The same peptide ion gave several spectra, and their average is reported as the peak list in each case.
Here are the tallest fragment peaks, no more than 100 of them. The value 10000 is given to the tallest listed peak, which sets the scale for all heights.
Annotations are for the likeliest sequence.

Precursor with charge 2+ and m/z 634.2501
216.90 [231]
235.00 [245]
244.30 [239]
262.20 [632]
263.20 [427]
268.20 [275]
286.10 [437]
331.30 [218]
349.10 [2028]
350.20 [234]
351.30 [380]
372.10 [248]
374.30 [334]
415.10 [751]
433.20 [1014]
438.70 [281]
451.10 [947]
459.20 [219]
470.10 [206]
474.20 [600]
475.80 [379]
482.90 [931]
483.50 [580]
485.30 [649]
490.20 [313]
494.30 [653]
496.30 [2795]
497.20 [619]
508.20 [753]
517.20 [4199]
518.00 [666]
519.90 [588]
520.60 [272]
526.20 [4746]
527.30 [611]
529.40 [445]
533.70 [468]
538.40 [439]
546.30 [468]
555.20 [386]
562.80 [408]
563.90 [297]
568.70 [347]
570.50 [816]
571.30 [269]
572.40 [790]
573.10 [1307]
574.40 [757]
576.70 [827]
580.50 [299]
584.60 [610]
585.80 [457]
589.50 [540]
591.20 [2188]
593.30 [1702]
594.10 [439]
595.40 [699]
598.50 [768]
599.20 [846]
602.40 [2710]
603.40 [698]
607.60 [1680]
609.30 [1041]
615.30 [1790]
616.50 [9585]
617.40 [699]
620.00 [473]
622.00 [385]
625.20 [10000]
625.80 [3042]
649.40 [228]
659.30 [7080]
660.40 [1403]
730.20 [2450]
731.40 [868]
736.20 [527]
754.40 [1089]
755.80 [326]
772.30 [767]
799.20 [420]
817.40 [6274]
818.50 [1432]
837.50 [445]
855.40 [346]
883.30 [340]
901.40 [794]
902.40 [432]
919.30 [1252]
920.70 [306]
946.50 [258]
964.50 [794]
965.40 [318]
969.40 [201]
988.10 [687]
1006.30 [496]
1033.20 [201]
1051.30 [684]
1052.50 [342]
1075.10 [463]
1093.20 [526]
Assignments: {"262.20": "y2", "349.10": "y3", "496.30": "y4", "659.30": "y5", "730.20": "y6", "817.40": "y7", "964.50": "y8", "482.90": "y8²⁺", "526.20": "y9²⁺", "576.70": "y10²⁺", "451.10": "b4", "609.30": "b6", "772.30": "b7", "919.30": "b8", "1006.30": "b9", "517.20": "y9-H2O²⁺", "286.10": "b3-H2O", "433.20": "b4-H2O", "591.20": "b6-H2O", "754.40": "b7-H2O", "901.40": "b8-H2O", "625.20": "precursor-H2O²⁺", "350.20": "y3 13C", "497.20": "y4 13C", "660.40": "y5 13C", "818.50": "y7 13C", "902.40": "b8-H2O 13C", "965.40": "y8 13C"}
Top hit: DTSM(+15.99)SAYM(+15.99)SSR - very high
Modified residues: oxidation on M4 and oxidation on M8
Bonds covered: 9 of 10
Residues whose order the peaks leave open: S10-R11

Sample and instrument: Source organism: Schizosaccharomyces pombe. Fragmentation was carried out by CID. MS2 resolution: low (0.5 m/z tolerance).